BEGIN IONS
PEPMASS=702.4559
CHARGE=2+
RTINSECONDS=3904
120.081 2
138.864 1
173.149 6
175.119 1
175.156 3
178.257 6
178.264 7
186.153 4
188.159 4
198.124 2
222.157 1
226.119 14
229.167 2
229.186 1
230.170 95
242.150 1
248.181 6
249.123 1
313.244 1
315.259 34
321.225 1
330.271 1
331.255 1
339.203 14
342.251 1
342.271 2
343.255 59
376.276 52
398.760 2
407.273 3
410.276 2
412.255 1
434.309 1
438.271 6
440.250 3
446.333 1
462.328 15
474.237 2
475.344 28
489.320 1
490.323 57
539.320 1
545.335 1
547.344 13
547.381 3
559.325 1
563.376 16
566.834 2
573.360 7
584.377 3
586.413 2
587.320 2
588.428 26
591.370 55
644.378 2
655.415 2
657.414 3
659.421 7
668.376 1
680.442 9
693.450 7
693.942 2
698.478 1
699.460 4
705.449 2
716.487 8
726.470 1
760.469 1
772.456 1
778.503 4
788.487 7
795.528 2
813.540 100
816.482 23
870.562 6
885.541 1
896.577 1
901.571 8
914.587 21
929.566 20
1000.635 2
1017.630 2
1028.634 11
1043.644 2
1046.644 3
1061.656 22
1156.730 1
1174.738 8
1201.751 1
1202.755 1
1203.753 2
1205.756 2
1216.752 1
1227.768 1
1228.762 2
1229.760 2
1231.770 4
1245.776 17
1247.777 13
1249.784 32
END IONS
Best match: [TMT6plex]-LFTPQLVK[TMT6plex] - high
Chemical formula: C62[13C]8H116N12[15N]2O15
Error: +1.3 ppm
Intensity explained: 77%
Bond coverage: 7 of 7
Source protein: NOP14 nucleolar protein (Nop14, A0A8C2LPU1)
Neutral mass: 1402.897 Da
Order taken from the database: none
Interpreted peaks: 376.28 y1, 475.34 y2, 588.43 y3, 716.49 y4, 813.54 y5, 407.27 y5^2, 914.59 y6, 1061.66 y7, 343.26 b1, 490.32 b2, 591.37 b3, 816.48 b5, 929.57 b6, 1028.63 b7, 698.48 y4-H2O, 699.46 y4-NH3, 398.76 y5-NH3^2, 896.58 y6-H2O, 1043.64 y7-H2O, 573.36 b3-H2O, 315.26 a1, 462.33 a2, 563.38 a3, 788.49 a5, 901.57 a6, 1000.64 a7, 693.45 p-H2O^2, 693.94 p-NH3^2, 198.12 int. PQ-CO, 226.12 int. PQ, 242.15 int. QL, 249.12 int. FT, 339.20 int. PQL, 438.27 int. PQLV, 440.25 int. TPQL, 474.24 int. FTPQ, 120.08 F immonium, 230.17 tag ion

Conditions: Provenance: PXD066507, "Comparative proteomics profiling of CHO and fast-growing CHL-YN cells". Source organism: Cricetulus griseus. Sample details: tmt channels: CHO-K1-IgG cells, CHL-YN-IgG cells, lung tissue (triplicates); fraction: 23. The protease here was trypsin. Tandem mass spectra were obtained on Orbitrap Fusion Lumos by means of HCD fragmentation.